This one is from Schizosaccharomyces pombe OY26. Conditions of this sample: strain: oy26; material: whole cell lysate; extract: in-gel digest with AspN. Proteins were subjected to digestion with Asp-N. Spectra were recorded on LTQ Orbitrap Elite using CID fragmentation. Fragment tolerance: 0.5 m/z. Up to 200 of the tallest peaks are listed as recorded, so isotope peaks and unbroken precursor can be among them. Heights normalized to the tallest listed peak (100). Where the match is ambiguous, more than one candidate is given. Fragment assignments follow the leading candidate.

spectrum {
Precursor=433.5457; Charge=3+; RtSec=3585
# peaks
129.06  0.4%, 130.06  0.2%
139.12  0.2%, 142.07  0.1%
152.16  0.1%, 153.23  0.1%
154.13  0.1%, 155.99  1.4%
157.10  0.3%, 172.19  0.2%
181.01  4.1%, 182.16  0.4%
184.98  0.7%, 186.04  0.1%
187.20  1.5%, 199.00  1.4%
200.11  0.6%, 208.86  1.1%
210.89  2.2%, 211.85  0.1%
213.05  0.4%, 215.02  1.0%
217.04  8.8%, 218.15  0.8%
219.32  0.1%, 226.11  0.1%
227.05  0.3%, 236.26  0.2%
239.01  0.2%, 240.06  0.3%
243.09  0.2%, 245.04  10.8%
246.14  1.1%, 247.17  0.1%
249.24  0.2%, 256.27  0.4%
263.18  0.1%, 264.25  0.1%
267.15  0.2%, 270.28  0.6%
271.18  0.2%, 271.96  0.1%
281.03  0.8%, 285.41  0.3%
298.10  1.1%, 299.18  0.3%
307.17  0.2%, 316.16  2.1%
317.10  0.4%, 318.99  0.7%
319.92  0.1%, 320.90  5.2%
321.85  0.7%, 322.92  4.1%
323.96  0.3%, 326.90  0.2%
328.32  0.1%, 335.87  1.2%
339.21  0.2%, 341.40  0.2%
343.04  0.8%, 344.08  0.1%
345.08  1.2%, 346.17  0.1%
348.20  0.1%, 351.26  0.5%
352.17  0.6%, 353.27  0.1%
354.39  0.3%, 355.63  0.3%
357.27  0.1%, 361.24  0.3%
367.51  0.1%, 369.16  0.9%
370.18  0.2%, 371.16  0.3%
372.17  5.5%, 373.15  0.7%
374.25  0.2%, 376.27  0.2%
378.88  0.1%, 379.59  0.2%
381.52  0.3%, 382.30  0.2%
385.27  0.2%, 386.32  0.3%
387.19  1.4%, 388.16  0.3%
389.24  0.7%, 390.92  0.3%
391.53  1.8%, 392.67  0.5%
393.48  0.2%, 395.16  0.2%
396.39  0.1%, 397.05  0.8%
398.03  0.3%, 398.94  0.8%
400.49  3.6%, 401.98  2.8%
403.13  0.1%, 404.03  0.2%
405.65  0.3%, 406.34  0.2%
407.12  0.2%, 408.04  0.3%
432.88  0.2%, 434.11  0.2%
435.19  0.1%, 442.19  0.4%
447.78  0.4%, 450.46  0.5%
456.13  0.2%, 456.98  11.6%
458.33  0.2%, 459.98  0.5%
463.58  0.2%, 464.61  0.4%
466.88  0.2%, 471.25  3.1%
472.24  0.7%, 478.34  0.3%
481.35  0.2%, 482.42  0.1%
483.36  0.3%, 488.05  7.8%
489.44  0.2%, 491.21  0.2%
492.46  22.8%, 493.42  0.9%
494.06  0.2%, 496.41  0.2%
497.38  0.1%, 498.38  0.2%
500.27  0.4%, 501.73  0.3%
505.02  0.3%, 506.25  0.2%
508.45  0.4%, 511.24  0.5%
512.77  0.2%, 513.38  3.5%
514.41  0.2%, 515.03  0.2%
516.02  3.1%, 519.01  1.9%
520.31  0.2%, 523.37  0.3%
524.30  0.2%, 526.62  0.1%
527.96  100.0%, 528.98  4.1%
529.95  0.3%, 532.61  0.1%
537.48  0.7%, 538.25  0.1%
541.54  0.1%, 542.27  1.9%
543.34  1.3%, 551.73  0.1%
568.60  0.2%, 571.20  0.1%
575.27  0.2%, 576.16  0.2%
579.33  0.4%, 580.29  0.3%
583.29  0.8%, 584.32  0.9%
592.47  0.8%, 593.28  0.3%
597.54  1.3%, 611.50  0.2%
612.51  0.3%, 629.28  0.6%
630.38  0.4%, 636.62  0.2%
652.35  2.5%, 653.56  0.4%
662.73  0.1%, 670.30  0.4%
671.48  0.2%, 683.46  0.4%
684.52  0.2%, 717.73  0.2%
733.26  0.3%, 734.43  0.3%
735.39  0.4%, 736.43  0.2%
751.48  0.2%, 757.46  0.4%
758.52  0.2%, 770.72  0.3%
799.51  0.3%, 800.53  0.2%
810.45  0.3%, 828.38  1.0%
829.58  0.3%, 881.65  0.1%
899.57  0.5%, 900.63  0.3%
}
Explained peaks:
ion	m/z
y3+	372.17
y4+	471.25
y7++	400.49
y8++	456.98
y9++	492.46
y10++	527.96
b2+	245.04
b3+	316.16
y6-H2O+	652.35
a2+	217.04
y3+ isotope	373.15
y4+ isotope	472.24
Leading candidate: DEAALEKAVSEH
Match confidence: 0.99
PTMs: none
Formula: C54H87N15O22
Calculated monoisotopic mass: 1297.6150 Da
Precursor error: +0.2 ppm
Backbone bonds with an ion: 6 of 11
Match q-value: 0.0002
Neutral mass: 1297.615 Da
Order not shown by the fragments: D1-E2, E6-A8, S10-H12